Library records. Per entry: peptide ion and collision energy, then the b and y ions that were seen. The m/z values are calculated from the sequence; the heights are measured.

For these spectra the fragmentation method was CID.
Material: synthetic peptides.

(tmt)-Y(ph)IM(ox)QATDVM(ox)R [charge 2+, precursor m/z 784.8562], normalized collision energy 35
322.154 (4) (y2+)
421.223 (66) (y3+)
473.200 (15) (b1+)
536.250 (11) (y4+)
586.284 (12) (b2+)
637.297 (17) (y5+)
708.334 (17) (y6+)
733.319 (12) (b3+)
836.393 (7) (y7+)
861.378 (15) (b4+)
932.415 (19) (b5+)
983.428 (5) (y8+)
1033.463 (7) (b6+)
1096.513 (8) (y9+)
1148.490 (100) (b7+)
1247.558 (17) (b8+)
1394.594 (8) (b9+)

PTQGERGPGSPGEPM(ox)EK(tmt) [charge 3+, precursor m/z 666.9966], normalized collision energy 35
327.166 (4) (b3+)
363.680 (1) (b7++)
375.207 (100) (y4++)
376.276 (12) (y1+)
384.188 (1) (b4+)
440.717 (2) (b9++)
468.239 (2) (y6++)
484.233 (9) (b10++)
505.318 (16) (y2+)
513.230 (3) (b5+)
516.765 (54) (y7++)
532.760 (4) (b11++)
560.281 (7) (y8++)
561.270 (6) (b12++)
588.792 (8) (y9++)
625.792 (38) (b13++)
637.318 (9) (y10++)
652.354 (11) (y3+)
674.318 (2) (b14++)
726.353 (4) (b7+)
743.880 (2) (y12++)
747.836 (8) (b15++)
749.406 (49) (y4+)
808.401 (2) (y13++)
812.357 (4) (b16++)
836.912 (17) (y14++)
878.449 (2) (y5+)
880.427 (4) (b9+)
900.941 (17) (y15++)
935.471 (3) (y6+)
951.465 (5) (y16++)
967.459 (29) (b10+)
1032.523 (4) (y7+)
1064.512 (1) (b11+)
1121.533 (2) (b12+)
1250.576 (30) (b13+)

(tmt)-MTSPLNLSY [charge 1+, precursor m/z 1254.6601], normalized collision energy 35
361.211 (2) (b1+)
462.258 (9) (b2+)
549.290 (24) (b3+)
646.343 (1) (b4+)
706.377 (9) (y6+)
759.427 (18) (b5+)
793.409 (2) (y7+)
873.470 (67) (b6+)
894.457 (2) (y8+)
986.554 (100) (b7+)
1073.586 (89) (b8+)